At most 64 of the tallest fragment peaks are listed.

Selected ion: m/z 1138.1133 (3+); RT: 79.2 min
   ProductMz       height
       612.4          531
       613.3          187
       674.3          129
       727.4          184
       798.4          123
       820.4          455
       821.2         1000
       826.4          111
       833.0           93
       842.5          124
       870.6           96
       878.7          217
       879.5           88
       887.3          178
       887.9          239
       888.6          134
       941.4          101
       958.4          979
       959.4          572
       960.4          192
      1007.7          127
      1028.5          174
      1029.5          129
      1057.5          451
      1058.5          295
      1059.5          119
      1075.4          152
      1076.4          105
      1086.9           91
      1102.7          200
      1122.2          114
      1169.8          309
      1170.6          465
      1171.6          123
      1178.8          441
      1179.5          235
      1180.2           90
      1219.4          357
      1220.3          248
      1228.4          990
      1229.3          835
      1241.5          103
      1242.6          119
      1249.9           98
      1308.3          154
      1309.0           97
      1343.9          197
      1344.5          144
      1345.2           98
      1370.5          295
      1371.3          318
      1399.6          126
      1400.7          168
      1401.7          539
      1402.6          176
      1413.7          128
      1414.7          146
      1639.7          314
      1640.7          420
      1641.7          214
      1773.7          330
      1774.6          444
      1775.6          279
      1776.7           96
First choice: HC[+57.0215]EC[+57.0215]SPGSC[+57.0215]GPGLDC[+57.0215]VPEGDALVC[+57.0215]ADPC[+57.0215]QAH
Match confidence: near certain, 99%
Mods: carbamidomethylation on C2, carbamidomethylation on C4, carbamidomethylation on C9, carbamidomethylation on C15, carbamidomethylation on C24 and carbamidomethylation on C28; Chemical formula: C134H206N42O51S6; Error: +1.2 ppm; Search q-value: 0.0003; Organism: Homo sapiens; Neutral mass: 3411.318 Da; Residues the ladder does not order: H1-S5, P6-S8, G10-L13, D14-V16, P17-D20, P27-H31
Identified fragments:
612.4 y5+
613.3 y5+ isotope
674.3 b5+
727.4 y6+
798.4 y7+
820.4 y15++
887.3 b16++ or a8+
958.4 y8+
959.4 y8+ isotope
1007.7 y18++
1057.5 y9+
1058.5 y9+ isotope
1075.4 b9+
1076.4 b9+ isotope
1122.2 b21++
1169.8 y22++
1170.6 y10+
1171.6 y10+ isotope
1178.8 b22++
1228.4 b23++
1241.5 y11+
1249.9 y23++
1308.3 b24++
1343.9 b25++
1370.5 y26++
1399.6 b13+
1413.7 y13+ or y27++
1639.7 y15+
1773.7 b16+
1774.6 b16+ isotope

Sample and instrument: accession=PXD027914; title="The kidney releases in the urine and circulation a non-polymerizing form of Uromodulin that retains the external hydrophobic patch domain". Sampled organism(s): Homo sapiens. Experimental condition: method: Orbitrap Fusion Lumos, chymotrypsin digest, CID. The protease here was chymotrypsin. Fragmentation was done with CID. Fragment tolerance: 0.5 m/z.